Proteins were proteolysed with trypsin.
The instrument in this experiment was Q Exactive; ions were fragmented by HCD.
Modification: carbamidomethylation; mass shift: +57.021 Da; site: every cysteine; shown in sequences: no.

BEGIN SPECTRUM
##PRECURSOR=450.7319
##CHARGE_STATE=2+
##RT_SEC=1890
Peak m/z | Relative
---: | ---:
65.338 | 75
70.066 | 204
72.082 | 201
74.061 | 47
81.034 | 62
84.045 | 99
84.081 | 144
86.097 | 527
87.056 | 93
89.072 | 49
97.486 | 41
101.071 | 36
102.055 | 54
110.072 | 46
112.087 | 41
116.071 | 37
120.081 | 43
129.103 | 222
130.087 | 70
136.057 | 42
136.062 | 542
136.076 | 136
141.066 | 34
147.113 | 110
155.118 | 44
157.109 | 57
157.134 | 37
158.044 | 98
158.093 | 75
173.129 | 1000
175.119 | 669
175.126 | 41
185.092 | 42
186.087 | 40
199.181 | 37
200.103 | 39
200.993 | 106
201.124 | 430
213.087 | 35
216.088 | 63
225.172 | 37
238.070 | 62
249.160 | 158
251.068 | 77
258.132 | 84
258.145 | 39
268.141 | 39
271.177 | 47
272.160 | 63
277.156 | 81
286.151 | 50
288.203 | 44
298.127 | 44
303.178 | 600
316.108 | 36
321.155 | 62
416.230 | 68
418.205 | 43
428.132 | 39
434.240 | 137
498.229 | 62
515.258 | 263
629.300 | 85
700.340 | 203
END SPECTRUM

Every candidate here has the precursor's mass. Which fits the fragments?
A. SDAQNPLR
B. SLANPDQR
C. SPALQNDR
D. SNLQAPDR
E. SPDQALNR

B; SLANPDQR.

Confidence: 98%
Marked peaks: 173.129 -> a2, 175.119 -> y1, 303.178 -> y2, 86.097 -> imm. L/I, 201.124 -> b2, 515.258 -> y4, 70.066 -> imm. P, 700.340 -> y6, 84.045 -> imm. Q-NH3, 87.056 -> imm. N, 629.300 -> y5, 258.132 -> y4++, 158.093 -> y1-NH3, 272.160 -> b3, 498.229 -> y4-NH3, 157.109 -> y1-H2O, 286.151 -> y2-NH3, 418.205 -> y3, 185.092 -> int. PD-CO, 112.087 -> imm. R-NH3, 186.087 -> int. AN, 101.071 -> imm. Q, 213.087 -> int. PD